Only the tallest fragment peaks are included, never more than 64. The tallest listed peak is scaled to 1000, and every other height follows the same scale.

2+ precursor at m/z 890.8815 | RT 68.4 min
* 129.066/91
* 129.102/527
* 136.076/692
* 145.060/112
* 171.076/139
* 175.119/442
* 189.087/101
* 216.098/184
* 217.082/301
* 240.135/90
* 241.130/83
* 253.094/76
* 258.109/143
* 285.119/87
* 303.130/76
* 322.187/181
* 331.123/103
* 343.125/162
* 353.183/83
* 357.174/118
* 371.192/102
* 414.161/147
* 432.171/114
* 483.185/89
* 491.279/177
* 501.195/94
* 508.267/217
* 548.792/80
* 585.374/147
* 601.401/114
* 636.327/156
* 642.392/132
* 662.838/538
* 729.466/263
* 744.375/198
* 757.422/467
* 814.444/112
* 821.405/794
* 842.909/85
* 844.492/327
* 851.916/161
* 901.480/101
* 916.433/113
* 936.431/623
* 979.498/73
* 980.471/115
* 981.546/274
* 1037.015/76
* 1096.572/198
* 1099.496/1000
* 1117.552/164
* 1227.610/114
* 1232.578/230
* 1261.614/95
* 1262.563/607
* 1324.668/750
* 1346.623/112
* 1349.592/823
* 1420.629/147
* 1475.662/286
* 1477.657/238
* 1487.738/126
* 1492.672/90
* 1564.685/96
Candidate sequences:
* TDSGASYYDGQQWFR (very high)
Molecular formula: C79H105N21O27 | Error: -0.2 ppm | Share of listed intensity explained: 51% | Bonds covered: 12 of 14 | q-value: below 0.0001 | Protein match: Fibronectin (fn1b, A0A8C4NUH6) | Organism: Dicentrarchus labrax | Observed mass: 1779.748 Da | Residues whose order the peaks leave open: T1-D2, G10-Q11
Matched peaks:
  1099.496 y8
  1349.592 y10
  821.405 y6
  136.076 imm. Y
  936.431 y7
  1262.563 y9
  175.119 y1
  217.082 b2
  1477.657 y12
  508.267 y3
  216.098 int(SGA)
  322.187 y2
  343.125 b4-H2O
  636.327 y4
  1420.629 y11
  414.161 b5-H2O
  432.171 b5
  145.060 int(SG)
  331.123 int(DSGA)
  189.087 a2
  1564.685 y13
  501.195 b6-H2O
  129.066 int(GA)
  303.130 int(SGAS)

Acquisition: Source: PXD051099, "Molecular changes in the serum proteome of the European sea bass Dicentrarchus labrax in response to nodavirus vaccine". In terms of species, the sample is from Dicentrarchus labrax. Recorded for this sample: material: blood serum. The protease here was trypsin. The experiment used Orbitrap Exploris 480 as its mass spectrometer.